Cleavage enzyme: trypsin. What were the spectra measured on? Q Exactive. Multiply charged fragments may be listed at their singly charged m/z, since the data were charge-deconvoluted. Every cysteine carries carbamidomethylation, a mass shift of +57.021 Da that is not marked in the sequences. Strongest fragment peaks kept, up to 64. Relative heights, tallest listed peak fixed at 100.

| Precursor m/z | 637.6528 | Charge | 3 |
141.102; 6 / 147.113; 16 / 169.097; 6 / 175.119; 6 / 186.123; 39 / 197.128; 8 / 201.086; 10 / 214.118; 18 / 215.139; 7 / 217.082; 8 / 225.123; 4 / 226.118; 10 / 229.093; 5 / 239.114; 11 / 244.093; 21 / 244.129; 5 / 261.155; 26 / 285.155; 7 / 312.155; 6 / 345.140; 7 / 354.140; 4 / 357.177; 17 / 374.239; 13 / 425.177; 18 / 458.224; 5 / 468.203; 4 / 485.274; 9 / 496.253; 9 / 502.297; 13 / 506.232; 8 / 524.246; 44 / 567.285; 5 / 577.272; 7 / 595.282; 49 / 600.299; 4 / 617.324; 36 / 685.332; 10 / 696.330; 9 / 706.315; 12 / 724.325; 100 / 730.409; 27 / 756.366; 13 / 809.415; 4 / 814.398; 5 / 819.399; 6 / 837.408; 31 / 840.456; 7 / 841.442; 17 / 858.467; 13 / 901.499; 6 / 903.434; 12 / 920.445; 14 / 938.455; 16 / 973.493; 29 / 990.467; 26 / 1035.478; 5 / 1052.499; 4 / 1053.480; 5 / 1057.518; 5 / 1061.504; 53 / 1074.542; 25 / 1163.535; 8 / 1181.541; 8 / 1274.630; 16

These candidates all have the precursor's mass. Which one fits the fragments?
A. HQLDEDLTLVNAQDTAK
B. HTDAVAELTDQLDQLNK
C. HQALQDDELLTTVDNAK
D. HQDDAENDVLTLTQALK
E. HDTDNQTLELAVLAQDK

(B)

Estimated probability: 0.99
Peak labels:
y1: 147.113
LT-18 internal: 197.128
AE internal: 201.086
LT internal: 215.139
TD internal: 217.082
b2: 239.114
DQ internal: 244.093
y2-17: 244.129
y2: 261.155
TDQ internal: 345.140
b3: 354.140
DQL internal: 357.177
y3: 374.239
b4: 425.177
LTDQ internal: 458.224
y4-17: 485.274
a5: 496.253
y4: 502.297
b5-18: 506.232
b5: 524.246
a6: 567.285
b6-18: 577.272
b6: 595.282
y5-17: 600.299
y5: 617.324
b13-18^2: 696.330
b7-18: 706.315
b7: 724.325
y6: 730.409
a8: 809.415
b8-18: 819.399
b8: 837.408
y7-18: 840.456
y7-17: 841.442
y7: 858.467
b9-18: 920.445
b9: 938.455
y8: 973.493
b10-18: 1035.478
b10: 1053.480
y9-17: 1057.518
y9: 1074.542
b11-18: 1163.535
b11: 1181.541